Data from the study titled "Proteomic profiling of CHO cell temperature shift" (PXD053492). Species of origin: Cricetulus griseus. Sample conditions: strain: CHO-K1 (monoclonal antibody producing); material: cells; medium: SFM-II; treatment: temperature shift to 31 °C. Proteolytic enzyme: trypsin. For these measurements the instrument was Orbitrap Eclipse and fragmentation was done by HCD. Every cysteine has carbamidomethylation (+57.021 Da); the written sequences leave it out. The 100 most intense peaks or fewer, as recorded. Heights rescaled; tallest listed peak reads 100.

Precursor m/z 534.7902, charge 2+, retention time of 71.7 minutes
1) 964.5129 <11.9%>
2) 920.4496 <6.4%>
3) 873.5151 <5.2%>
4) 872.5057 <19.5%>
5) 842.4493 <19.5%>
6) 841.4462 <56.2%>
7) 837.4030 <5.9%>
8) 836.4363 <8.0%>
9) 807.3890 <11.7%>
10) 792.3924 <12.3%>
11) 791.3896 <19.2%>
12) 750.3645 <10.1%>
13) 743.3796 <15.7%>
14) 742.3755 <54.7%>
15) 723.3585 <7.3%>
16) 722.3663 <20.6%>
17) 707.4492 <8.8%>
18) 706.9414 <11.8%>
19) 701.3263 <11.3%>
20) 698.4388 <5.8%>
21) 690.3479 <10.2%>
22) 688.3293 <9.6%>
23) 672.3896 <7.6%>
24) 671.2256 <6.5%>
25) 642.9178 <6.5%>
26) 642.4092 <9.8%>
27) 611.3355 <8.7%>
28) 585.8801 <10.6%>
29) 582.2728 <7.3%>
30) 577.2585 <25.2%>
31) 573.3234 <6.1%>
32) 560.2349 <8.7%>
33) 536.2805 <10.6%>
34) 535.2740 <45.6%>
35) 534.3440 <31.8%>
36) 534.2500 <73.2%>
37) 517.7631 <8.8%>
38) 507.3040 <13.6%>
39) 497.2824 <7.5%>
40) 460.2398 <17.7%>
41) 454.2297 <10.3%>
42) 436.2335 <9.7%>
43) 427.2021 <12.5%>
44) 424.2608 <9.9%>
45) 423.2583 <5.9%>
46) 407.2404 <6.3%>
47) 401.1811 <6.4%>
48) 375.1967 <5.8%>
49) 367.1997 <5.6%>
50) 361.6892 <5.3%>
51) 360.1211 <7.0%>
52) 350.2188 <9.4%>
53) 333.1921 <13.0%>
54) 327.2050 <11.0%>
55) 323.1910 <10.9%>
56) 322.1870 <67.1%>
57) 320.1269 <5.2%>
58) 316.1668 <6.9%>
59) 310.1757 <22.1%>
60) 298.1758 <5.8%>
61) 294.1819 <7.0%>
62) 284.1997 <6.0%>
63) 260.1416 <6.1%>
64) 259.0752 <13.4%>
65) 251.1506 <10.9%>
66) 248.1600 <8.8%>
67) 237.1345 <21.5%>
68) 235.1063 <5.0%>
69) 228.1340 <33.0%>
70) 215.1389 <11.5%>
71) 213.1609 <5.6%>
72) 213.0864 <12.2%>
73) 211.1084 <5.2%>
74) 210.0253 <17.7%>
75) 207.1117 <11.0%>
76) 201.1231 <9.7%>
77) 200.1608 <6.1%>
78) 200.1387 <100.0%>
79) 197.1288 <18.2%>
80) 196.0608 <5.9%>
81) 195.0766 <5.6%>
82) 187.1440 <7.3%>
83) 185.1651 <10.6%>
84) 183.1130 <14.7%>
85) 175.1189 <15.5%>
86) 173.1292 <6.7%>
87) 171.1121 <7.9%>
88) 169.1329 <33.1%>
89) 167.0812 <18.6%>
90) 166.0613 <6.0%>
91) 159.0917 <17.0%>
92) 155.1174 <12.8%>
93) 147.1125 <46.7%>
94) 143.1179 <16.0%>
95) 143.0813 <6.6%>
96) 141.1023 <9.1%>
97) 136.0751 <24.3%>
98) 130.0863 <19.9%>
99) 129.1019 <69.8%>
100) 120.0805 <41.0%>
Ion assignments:
ion	m/z
y1	147.1125
y2	310.1757
y3	423.2583
y5	611.3355
y6	742.3755
y7	841.4462
b2	228.1340
b3	327.2050
y1-H2O	129.1019
y1-NH3	130.0863
b2-NH3	211.1084
a2	200.1387
int(MST)	320.1269
imm(Y)	136.0751
y6 iso1	743.3796
y7 iso1	842.4493
Best match: NLVMSTLYK (99%)
Elemental formula: C48H81N11O14S | Calculated mass: 1067.5685 Da | Bonds covered: 6 of 8 | Stretches of unproven order: N1-L2, S5-T6